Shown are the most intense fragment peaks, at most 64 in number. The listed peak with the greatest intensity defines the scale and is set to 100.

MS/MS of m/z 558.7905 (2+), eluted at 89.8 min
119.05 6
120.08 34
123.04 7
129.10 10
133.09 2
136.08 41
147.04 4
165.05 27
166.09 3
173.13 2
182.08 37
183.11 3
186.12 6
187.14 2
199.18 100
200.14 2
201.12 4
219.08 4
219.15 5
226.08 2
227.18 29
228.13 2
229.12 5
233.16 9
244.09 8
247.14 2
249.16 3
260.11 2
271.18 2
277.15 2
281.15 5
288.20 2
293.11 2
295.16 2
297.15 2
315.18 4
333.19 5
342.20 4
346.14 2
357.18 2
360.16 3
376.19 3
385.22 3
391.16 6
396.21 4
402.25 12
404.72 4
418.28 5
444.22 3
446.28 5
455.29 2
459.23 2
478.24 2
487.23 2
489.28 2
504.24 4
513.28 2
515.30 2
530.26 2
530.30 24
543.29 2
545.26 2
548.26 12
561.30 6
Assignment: GKFIDQFVY
How sure: confident
Modified residues: none; Theoretical neutral mass: 1115.5651 Da; Mass error: +1.2 ppm; Matched intensity: 33%; Bond coverage: 6 of 8; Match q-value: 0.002; Protein match: Histone-lysine N-methyltransferase NSD3 (NSD3, Q9BZ95)
Peaks accounted for: [(120.08, "imm F"), (136.08, "imm Y"), (182.08, "y1"), (186.12, "b2"), (281.15, "y2"), (315.18, "b3-H2O"), (333.19, "b3"), (357.18, "internal IDQ"), (376.19, "internal FID"), (391.16, "internal DQF"), (418.28, "a4"), (446.28, "b4"), (504.24, "internal FIDQ"), (543.29, "b5-H2O"), (561.30, "b5")]

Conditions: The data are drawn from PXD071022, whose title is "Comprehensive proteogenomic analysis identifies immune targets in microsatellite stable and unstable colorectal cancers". The sample material stems from Homo sapiens. Experimental condition: material: primary tumor tissue (colon); clinical group: colorectal adenocarcinoma; extract: HLA class I peptides (W6/32 immunoprecipitation). These peptides were analyzed without prior protease digestion. Measured on Orbitrap Ascend.